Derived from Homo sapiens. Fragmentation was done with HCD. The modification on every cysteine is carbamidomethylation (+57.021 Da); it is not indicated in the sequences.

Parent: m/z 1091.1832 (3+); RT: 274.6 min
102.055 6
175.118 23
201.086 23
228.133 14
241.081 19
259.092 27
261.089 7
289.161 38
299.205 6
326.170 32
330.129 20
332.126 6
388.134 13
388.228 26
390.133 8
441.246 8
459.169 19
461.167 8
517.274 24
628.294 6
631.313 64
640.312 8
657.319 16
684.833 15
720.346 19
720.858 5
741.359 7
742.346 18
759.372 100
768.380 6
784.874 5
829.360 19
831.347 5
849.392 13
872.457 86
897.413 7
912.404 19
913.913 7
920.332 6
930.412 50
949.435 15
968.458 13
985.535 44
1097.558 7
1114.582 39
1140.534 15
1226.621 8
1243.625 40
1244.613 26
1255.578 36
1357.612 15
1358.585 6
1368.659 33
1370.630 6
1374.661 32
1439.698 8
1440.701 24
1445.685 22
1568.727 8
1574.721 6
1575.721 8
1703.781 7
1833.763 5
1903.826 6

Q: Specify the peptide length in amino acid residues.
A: It contains 30 residues.

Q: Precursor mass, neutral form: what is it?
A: The calculation (m/z − 1.00728) × 3 returns 3270.528 Da.

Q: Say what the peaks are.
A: 102.06 (imm. E); 175.12 (y1); 201.09 (internal AE); 228.13 (b3); 241.08 (internal EE-H2O); 259.09 (internal EE); 261.09 (internal ME); 289.16 (y2); 326.17 (internal PLD); 330.13 (internal AEE); 332.13 (internal EAM); 388.13 (internal EEE); 388.23 (y3); 390.13 (internal MEE); 441.25 (b5); 459.17 (internal AEEE); 461.17 (internal EEAM); 517.27 (y4); 631.31 (y5); 657.32 (b7); 741.36 (y6-H2O); 742.35 (y6-NH3); 759.37 (y6); 829.36 (b9); 872.46 (y7); 912.40 (b10-H2O); 930.41 (b10); 985.54 (y8); 1097.56 (y9-NH3); 1114.58 (y9); 1140.53 (b12); 1243.63 (y10); 1255.58 (b13); 1368.66 (b14); 1374.66 (y11); 1439.70 (b15); 1445.69 (y12); 1568.73 (b16); 1574.72 (y13); 1575.72 (y13+i); 1703.78 (y14)

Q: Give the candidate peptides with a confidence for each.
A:
1. VGAVNSEGDTPLDIAEEEAMEELLQNEVNR (confidence 0.99)

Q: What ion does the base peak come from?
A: Ion: y6. m/z: 759.372. Corresponds to the last 6 residues (QNEVNR), charge 1+.

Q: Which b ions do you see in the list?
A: b3, b5, b7, b9, b10, b12, b13, b14, b15 and b16.

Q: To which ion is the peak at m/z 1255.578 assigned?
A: The annotation at m/z 1255.578 is b13, which stands for the first 13 residues (VGAVNSEGDTPLD), charge 1+.

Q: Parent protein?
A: Protein phosphatase 1 regulatory subunit 12A (PPP1R12A, O14974), residues 132 to 161.